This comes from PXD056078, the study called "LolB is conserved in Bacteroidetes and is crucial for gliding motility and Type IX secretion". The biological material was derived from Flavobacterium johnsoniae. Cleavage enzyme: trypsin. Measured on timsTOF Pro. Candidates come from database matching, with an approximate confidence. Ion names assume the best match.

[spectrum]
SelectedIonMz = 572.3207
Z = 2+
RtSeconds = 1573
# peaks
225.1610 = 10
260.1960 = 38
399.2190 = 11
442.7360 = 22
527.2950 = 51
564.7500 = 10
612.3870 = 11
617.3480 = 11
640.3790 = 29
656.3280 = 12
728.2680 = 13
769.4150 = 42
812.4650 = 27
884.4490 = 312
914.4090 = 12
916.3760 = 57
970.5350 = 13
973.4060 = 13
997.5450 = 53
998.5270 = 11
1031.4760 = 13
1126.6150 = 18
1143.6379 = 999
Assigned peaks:
260.1960  y2
617.3480  y5
527.2950  b5
640.3790  b6
769.4150  b7
884.4490  b8
442.7360  b8^2+
997.5450  b9
612.3870  a6
1143.6379  parent
Rank 1: AGRLEIEDLK
Probability: 99%
Molecular formula: C49H86N14O17 | Error: -2.4 ppm | Explained intensity: 88% | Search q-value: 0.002 | Protein's organism: Flavobacterium johnsoniae | Observed mass: 1142.627 Da | Peptide ends: one end was not made by the enzyme | Order taken from the database: A1-E5